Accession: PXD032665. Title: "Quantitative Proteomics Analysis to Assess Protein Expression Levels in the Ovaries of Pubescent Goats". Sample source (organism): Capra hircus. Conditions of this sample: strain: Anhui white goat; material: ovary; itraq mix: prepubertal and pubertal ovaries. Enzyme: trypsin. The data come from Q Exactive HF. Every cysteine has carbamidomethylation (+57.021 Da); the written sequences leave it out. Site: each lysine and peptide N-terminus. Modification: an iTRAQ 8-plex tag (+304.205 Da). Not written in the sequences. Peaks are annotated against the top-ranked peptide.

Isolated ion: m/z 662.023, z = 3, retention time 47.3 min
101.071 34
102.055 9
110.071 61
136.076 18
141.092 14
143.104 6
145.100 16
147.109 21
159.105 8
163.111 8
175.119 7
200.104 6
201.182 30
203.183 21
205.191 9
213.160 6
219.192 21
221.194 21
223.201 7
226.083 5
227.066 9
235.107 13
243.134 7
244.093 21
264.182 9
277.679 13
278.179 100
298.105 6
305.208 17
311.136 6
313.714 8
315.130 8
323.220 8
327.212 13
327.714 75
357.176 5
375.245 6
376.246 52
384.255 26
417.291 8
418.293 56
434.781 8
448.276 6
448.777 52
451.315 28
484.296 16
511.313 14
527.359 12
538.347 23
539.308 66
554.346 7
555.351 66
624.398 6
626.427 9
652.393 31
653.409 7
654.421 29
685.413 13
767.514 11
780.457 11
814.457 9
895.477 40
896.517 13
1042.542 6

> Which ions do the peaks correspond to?
ion	m/z
Imm-Q	101.071
Imm-E	102.055
Imm-Y	136.076
whole tag	305.208
internal IQD	357.176
b1	376.246
y1	451.315
a2	511.313
y2	538.347
b2	539.308
a3	624.398
b3	652.393
y3	685.413
b4	780.457
y4	814.457
b5	895.477
b6	1042.542

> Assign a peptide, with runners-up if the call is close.
AYIQDFQEFSK
Match probability: 0.99

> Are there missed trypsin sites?
None present.